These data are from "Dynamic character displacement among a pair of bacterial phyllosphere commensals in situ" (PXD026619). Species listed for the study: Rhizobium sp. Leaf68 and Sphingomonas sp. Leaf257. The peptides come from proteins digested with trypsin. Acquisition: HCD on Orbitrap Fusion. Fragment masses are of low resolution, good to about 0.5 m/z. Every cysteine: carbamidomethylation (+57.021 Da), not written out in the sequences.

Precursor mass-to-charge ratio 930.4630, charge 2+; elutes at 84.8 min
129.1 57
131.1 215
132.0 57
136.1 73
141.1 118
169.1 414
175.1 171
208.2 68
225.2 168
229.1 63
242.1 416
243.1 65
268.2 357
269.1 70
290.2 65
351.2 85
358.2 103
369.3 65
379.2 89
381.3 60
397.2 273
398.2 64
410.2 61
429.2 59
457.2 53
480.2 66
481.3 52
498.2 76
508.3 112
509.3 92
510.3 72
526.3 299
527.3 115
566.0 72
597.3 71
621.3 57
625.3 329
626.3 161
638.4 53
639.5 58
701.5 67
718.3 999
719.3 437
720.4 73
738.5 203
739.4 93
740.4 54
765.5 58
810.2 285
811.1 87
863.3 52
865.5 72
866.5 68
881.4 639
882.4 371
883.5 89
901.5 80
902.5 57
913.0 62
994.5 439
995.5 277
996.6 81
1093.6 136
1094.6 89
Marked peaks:
ion	m/z
y1	175.1
y2	290.2
y6	718.3
y7	881.4
y8	994.5
y9	1093.6
y14^2	810.2
b2	242.1
b4	410.2
b5	509.3
b6	638.4
b8	866.5
b2-NH3	225.2
imm Y	136.1
y6 iso1	719.3
y7 iso1	882.4
y8 iso1	995.5
y9 iso1	1094.6
Peptide matches: {"LQPAVEEVLYPAMEDR": 0.99}
Mods: none | Formula: C82H130N20O27S | Matched intensity: 49% | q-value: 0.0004 | Protein match: Holliday junction branch migration complex subunit RuvB (ruvB, A0A147HRI2) | Location: 116-131